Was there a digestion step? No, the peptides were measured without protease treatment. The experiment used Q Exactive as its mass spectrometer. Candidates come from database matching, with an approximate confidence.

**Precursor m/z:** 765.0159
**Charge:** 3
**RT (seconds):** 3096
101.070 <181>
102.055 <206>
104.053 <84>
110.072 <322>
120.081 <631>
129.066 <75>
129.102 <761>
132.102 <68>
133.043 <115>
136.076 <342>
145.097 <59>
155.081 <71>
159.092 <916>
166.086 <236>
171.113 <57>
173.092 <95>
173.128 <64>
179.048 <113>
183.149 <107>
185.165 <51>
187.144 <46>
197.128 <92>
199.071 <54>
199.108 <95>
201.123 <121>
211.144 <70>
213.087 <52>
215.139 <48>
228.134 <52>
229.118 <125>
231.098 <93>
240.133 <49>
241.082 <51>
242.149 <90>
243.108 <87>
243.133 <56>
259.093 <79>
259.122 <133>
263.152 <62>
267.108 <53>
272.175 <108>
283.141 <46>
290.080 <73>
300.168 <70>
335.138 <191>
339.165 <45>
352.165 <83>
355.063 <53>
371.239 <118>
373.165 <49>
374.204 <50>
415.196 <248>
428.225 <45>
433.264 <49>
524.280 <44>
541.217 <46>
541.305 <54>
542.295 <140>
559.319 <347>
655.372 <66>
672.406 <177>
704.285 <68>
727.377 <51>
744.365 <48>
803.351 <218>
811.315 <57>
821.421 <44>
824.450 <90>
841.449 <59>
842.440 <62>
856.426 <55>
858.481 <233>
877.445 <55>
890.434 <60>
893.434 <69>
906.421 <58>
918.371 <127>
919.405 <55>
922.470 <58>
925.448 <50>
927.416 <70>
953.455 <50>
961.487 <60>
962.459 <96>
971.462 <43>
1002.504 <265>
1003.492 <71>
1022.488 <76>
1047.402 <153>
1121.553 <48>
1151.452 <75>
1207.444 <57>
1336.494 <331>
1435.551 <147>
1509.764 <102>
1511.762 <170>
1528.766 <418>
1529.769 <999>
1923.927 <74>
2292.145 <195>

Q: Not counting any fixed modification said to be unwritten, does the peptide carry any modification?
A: Yes, it carries carbamidomethylation on C5 and carbamidomethylation on C10.

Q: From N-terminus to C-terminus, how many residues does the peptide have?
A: Number of residues: 19.

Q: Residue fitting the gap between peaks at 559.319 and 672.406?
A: That is a gap of 113.087, so it matches leucine or isoleucine (L/I) (residue mass 113.084).

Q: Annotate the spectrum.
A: 159.092 -> imm W; 559.319 -> y5; 136.076 -> imm Y; 1336.494 -> b11; 110.072 -> imm H; 415.196 -> int EVW; 858.481 -> y7; 803.351 -> b7; 102.055 -> imm E; 101.070 -> imm Q; 672.406 -> y6; 1047.402 -> b9; 1435.551 -> b12; 542.295 -> y5-NH3; 918.371 -> b8; 133.043 -> imm C(cam); 173.092 -> b2; 242.149 -> y2-H2O; 155.081 -> b2-H2O; 300.168 -> int GKN; 132.102 -> y1; 704.285 -> b6; 655.372 -> y6-NH3; 145.097 -> a2; 841.449 -> y7-NH3; 811.315 -> b13++; 1207.444 -> b10; 243.133 -> y2-NH3; 374.204 -> y3; 541.217 -> b5; 428.225 -> int GKNQ

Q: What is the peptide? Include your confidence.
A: TAAHC[+57.0215]YVDEC[+57.0215]EVWLGKNQL (0.99)